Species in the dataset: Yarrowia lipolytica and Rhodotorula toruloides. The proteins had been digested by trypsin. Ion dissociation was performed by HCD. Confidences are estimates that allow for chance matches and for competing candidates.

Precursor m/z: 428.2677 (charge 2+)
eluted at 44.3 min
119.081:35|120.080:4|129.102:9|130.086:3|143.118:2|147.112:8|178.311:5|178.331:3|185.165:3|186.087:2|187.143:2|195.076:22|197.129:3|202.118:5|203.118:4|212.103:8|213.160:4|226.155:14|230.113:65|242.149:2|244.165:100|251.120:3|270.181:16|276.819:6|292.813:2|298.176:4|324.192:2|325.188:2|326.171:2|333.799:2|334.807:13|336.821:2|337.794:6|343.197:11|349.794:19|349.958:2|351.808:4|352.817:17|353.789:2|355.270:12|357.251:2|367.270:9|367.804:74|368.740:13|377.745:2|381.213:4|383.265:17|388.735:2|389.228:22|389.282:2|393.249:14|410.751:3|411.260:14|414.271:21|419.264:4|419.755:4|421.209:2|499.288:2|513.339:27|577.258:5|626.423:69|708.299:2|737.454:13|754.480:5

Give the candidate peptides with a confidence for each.
TQLVGIPK [0.99]

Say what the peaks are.
- y1-H2O, 129.102
- y1-NH3, 130.086
- y1, 147.112
- internal LV-CO, 185.165
- a2, 202.118
- b2-H2O, 212.103
- internal LV, 213.160
- y2-H2O, 226.155
- b2, 230.113
- internal QL, 242.149
- y2, 244.165
- internal LVG, 270.181
- b3-H2O, 325.188
- b3-NH3, 326.171
- b3, 343.197
- y3, 357.251
- y7++, 377.745
- internal LVGI, 383.265
- y4, 414.271
- p-H2O++, 419.264
- p-NH3++, 419.755
- b5, 499.288
- y5, 513.339
- y6, 626.423
- y7-NH3, 737.454
- y7, 754.480

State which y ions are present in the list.
y1, y2, y3, y4, y5, y6 and y7.

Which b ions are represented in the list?
b2, b3 and b5.

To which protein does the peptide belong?
RHTO0S06e01222g1_1 (RHTO0S_06e01222g, A0A061AW09, Rhodotorula toruloides), residues 420 to 427 (other genes whose proteins hold it: 1).

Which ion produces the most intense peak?
m/z: 244.165 | Ion: y2 | Description: the last 2 residues (PK), charge 1+